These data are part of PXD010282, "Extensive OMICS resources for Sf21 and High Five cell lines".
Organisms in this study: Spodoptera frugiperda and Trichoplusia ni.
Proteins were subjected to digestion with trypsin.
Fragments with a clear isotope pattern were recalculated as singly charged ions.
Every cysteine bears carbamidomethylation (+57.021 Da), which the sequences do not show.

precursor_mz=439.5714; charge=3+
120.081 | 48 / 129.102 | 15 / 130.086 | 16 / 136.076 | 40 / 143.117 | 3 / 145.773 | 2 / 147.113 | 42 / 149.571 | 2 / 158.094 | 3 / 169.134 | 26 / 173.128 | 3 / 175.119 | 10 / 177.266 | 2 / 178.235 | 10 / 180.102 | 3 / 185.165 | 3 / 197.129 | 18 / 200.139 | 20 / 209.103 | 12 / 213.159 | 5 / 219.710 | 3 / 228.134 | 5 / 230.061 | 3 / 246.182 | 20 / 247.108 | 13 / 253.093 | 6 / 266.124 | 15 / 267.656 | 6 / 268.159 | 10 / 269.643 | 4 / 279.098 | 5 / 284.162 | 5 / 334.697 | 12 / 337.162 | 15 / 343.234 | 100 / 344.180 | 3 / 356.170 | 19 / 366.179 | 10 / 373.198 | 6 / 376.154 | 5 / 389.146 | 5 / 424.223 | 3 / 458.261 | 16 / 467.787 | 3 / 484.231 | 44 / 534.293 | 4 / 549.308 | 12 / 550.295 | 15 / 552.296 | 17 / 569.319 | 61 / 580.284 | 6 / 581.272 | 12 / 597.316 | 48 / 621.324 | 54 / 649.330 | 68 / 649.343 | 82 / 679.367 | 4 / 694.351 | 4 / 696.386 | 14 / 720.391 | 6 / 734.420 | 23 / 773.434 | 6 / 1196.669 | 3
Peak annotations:
| m/z | ion |
|---|---|
| 147.113 | y1 +K |
| 246.182 | y2 +V |
| 343.234 | y3 +P |
| 458.261 | y4 +D |
| 621.324 | y5 +Y |
| 720.391 | y6 +V |
| 356.170 | b3 +FAH |
| 484.231 | b4 +Q |
| 597.316 | b5 +L |
| 696.386 | b6 +V |
| 129.102 | y1-H2O |
| 130.086 | y1-NH3 |
| 580.284 | b5-NH3 |
| 679.367 | b6-NH3 |
| 569.319 | a5 |
| 169.134 | PV-CO internal |
| 185.165 | LV-CO internal |
| 197.129 | PV internal |
| 209.103 | AH internal |
| 213.159 | LV internal |
| 266.124 | HQ internal |
| 279.098 | YD internal |
| 337.162 | AHQ internal |
| 120.081 | F immonium |
| 136.076 | Y immonium |
Putative IDs:
* FAHQLVYDPVK (prob. 99%)
Elemental formula: C63H93N15O16
Error: -0.1 ppm
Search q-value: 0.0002
Neutral mass: 1315.692 Da
Residues the ladder does not order: F1-H3